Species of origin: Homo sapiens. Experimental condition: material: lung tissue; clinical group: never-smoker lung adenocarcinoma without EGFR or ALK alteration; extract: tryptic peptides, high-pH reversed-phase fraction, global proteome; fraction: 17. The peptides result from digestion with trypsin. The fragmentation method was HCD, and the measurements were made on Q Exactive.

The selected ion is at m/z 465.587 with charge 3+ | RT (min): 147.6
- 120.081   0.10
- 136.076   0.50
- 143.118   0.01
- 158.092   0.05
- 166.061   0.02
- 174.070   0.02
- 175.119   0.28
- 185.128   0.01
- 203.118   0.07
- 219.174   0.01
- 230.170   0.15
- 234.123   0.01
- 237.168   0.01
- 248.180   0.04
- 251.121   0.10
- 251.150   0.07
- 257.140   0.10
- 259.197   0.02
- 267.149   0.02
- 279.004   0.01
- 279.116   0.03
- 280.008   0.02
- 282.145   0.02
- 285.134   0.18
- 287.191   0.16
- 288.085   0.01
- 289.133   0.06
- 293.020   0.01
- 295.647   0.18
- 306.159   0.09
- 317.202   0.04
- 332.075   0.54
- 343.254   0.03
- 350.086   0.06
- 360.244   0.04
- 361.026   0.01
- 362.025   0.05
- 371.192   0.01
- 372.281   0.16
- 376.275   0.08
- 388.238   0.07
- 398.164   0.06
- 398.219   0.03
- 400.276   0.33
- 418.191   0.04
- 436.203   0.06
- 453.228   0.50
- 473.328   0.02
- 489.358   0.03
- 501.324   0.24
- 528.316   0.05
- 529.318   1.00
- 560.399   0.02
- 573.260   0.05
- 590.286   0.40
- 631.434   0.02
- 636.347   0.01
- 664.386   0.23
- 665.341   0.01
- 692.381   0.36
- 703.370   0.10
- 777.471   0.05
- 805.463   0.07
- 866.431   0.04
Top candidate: [+229.1629]-GLEYLHFMR (prob. 0.99)
Modified residues: a TMT 6/10/11-plex tag on the N-terminus
Theoretical neutral mass: 1393.7379 Da
Backbone bonds with an ion: 8 of 8
Precursor neutral mass: 1393.739 Da
Residues the ladder does not order: none
Identified fragments: y1 = 175.119 | y2 = 306.159 | y3 = 453.228 | y4 = 590.286 | y4(2+) = 295.647 | y5 = 703.370 | y6 = 866.431 | b1 = 287.191 | b2 = 400.276 | b3 = 529.318 | b4 = 692.381 | b5 = 805.463 | y1-NH3 = 158.092 | y2-NH3 = 289.133 | y3-NH3 = 436.203 | y4-NH3 = 573.260 | a1 = 259.197 | a2 = 372.281 | a3 = 501.324 | a4 = 664.386 | a5 = 777.471 | internal FM-CO = 251.121 | internal LH = 251.150 | internal HF-CO = 257.140 | internal FM = 279.116 | internal HF = 285.134 | internal LHF = 398.219 | immonium F = 120.081 | immonium Y = 136.076 | cleaved tag = 230.170